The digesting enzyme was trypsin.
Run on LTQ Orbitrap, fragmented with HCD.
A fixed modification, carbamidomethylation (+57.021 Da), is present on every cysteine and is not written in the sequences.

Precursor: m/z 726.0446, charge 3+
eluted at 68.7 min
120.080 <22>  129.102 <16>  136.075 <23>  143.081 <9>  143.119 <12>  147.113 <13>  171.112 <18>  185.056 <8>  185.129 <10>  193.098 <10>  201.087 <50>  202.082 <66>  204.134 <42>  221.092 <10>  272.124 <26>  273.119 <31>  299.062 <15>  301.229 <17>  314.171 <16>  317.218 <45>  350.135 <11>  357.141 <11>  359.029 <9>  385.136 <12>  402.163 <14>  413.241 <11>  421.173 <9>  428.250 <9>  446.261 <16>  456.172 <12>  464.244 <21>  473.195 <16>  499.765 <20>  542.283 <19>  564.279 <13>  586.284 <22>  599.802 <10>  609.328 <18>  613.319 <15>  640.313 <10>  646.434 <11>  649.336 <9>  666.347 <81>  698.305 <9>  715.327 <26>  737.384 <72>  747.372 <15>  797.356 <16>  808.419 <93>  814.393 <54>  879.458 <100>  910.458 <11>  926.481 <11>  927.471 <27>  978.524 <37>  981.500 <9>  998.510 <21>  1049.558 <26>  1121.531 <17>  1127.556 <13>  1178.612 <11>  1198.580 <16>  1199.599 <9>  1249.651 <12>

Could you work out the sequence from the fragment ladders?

The precursor at m/z 726.0446, charge 3+, has a neutral mass of 2175.112 Da.

The y-ion series, read from the C-terminus, with a start of 19.018 (water plus a proton):
y1 147.113: +128.095 = K
y2 204.134: +57.021 = G
y3 317.218: +113.084 = L/I
y4 446.261: +129.043 = E
y5 609.328: +163.067 = Y
y6 666.347: +57.019 = G
y7 737.384: +71.037 = A
y8 808.419: +71.035 = A
y9 879.458: +71.039 = A
y10 978.524: +99.066 = V
y11 1049.558: +71.034 = A
y12 1178.612: +129.054 = E
y13 1249.651: +71.039 = A
Subtracting the last y ion from MH+: 926.47 = a stretch of undetermined residues

b-ion ladder, read starting at the N-terminus, from a single proton (1.007):
b2 202.082: +201.075 = a gap that fits N + S (order open)
b3 273.119: +71.037 = A
b4 402.163: +129.044 = E
b5 473.195: +71.032 = A
b6 586.284: +113.089 = L/I
b7 715.327: +129.043 = E
b8 814.393: +99.066 = V
b9 927.471: +113.078 = L/I
b10 998.510: +71.039 = A
b11 1127.556: +129.046 = E

Together the steps give [201.075]AEALEVLAEAVAAAGYELGK, with each open stretch written as its mass. Leu and Ile weigh the same, so both are written L.

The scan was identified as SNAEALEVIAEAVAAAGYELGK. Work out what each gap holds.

201.075: SN, 201.075 by calculation
The whole peptide comes to 2175.106 Da, against 2175.112 measured.

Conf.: confident, 99%
Assignments: 129.10: y1-H2O; 136.08: Y immonium; 143.08: int(AA); 143.12: int(AV-CO); 147.11: y1; 171.11: int(AV); 185.06: b2-NH3; 185.13: int(AL); 193.10: int(GY-CO); 201.09: int(AE); 202.08: b2; 204.13: y2; 221.09: int(GY); 272.12: int(AEA); 273.12: b3; 314.17: int(EAL); 317.22: y3; 350.14: int(GYE); 385.14: b4-NH3; 402.16: b4; 413.24: int(ALEV); 421.17: int(AGYE); 428.25: y4-H2O; 446.26: y4; 456.17: b5-NH3; 473.20: b5; 586.28: b6; 609.33: y5; 666.35: y6; 698.31: b7-NH3; 715.33: b7; 737.38: y7; 808.42: y8; 814.39: b8; 879.46: y9; 910.46: b9-NH3; 927.47: b9; 978.52: y10; 998.51: b10; 1049.56: y11; 1127.56: b11; 1178.61: y12; 1249.65: y13